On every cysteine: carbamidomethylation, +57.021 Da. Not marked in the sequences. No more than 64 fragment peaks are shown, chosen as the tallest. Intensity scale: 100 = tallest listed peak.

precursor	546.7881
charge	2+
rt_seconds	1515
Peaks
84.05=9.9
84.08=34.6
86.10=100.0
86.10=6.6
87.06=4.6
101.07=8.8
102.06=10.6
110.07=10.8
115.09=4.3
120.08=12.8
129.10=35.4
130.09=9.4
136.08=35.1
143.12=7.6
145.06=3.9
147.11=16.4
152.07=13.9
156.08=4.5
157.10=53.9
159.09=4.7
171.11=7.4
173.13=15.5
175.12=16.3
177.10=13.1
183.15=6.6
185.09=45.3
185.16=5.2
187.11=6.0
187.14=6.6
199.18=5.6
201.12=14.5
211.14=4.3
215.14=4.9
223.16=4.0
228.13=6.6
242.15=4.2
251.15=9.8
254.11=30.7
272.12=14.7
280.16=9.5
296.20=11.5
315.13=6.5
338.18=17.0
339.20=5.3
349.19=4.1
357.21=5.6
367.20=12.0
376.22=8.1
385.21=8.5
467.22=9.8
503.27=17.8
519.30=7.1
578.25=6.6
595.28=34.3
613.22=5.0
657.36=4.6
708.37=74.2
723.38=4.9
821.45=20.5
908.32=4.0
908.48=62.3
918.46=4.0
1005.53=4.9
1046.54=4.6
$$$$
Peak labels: 84.05 (immonium E-H2O), 86.10 (immonium L/I), 101.07 (immonium Q), 102.06 (immonium E), 136.08 (immonium Y), 157.10 (a2+), 173.13 (SI-CO internal), 175.12 (y1+), 185.09 (b2+), 201.12 (SI internal), 242.15 (IQ internal), 254.11 (b3-H2O+), 272.12 (b3+), 338.18 (y2+), 357.21 (a4+), 367.20 (b4-H2O+), 385.21 (b4+), 467.22 (y3+), 503.27 (y8++), 578.25 (y4-NH3+), 595.28 (y4+), 708.37 (y5+), 821.45 (y6+), 908.48 (y7+), 918.46 (b8+), 1005.53 (y8+)
Top hit: SPSIIQEYR
Probability correct: 99%
Modifications: none
Theoretical neutral mass: 1091.5611 Da
Precursor mass error: +0.5 ppm
Intensity explained: 66%
Bond coverage: 8 of 8
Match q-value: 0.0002
Protein's organism: Anaerostipes caccae
Measured neutral mass: 1091.562 Da
Stretches of unproven order: none

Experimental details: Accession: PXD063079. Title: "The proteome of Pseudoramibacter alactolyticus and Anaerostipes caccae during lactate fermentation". The study covers Anaerostipes caccae and Pseudoramibacter alactolyticus. Mid-exponential cell pellets lysed by bead beating in deoxycholate/B-PER, TCA precipitation, reduction/alkylation, trypsin digestion, C18 tip cleanup; label-free nanoLC-MS/MS on Q Exactive, C18, positive mode, Top10 DDA. Sample conditions: material: cells; time: mid-exponential phase. Proteolysis was carried out with trypsin. The peptide ions were fragmented by HCD; the mass spectrometer was Q Exactive.